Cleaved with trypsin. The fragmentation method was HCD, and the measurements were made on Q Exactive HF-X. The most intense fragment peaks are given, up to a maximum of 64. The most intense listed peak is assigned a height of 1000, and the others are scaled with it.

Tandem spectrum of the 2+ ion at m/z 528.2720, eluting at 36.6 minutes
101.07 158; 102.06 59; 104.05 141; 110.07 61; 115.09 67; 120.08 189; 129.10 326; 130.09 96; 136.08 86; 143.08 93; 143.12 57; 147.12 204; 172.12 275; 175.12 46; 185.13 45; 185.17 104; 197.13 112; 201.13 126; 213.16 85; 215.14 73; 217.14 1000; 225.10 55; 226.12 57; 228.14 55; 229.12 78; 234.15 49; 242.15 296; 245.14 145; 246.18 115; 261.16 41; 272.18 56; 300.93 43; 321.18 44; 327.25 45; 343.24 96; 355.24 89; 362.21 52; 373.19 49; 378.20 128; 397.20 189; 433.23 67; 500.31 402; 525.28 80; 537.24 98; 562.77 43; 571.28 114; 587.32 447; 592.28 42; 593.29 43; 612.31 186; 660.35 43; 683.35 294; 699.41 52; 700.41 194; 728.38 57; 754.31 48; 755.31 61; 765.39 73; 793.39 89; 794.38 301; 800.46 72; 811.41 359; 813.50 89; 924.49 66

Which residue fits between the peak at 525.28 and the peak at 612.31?
The gap equals 87.03 and corresponds to serine (S), which has a residue mass of 87.03.

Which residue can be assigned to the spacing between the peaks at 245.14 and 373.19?
Taking the difference yields 128.05, in agreement with glutamine (Q), residue mass 128.06.

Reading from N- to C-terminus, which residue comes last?
K, that is, lysine.

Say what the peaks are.
immonium Q (101.07), immonium M (104.05), immonium F (120.08), y1-H2O (129.10), y1-NH3 (130.09), y1 (147.12), a2 (217.14), y2 (234.15), internal IQ (242.15), b2 (245.14), y3 (321.18), b3 (373.19), y4 (378.20), y8-H2O++ (397.20), y5 (525.28), y6 (612.31), y7 (683.35), y8-H2O (793.39), y8-NH3 (794.38), y8 (811.41), y9 (924.49)

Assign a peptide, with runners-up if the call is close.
{"MIQASFGSSK": "firm, 99%"}

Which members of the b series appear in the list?
b2 and b3.